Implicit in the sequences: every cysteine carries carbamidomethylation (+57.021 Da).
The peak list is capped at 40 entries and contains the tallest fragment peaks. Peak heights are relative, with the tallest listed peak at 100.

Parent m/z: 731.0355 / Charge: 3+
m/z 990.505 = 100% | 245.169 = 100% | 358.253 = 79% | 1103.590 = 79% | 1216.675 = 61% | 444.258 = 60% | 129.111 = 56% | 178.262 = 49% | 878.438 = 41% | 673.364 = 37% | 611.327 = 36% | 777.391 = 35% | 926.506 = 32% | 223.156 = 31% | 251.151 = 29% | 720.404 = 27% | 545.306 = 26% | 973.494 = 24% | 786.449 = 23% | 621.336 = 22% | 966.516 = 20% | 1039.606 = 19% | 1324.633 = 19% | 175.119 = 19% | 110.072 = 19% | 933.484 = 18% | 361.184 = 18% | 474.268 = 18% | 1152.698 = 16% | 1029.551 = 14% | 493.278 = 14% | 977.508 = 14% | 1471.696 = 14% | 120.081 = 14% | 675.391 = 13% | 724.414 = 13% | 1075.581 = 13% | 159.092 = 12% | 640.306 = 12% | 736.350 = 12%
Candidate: HIEIQVFGDGEGNAIHLGER
Estimated confidence: high
Mods: none | Error: +1.3 ppm | Share of listed intensity explained: 26% | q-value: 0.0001
Ions assigned: 611.33 (y5); 223.16 (a2); 251.15 (b2); 720.40 (b6); 621.34 (b5); 966.52 (y9); 1324.63 (y13); 175.12 (y1); 110.07 (immonium H); 361.18 (y3); 474.27 (y4); 493.28 (b4); 1471.70 (y14); 120.08 (immonium F); 724.41 (y6); 736.35 (y14^2+)

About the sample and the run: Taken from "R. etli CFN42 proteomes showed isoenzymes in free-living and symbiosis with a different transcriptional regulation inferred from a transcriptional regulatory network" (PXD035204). Taxonomy: Rhizobium etli CFN 42. The sample: strain: CFN42; material: free-living cells; setting: free-living culture; time: 6 h growth; medium: minimal medium with ammonium chloride and succinate. The digest was prepared with trypsin. Acquisition details: instrument LTQ, fragmentation HCD.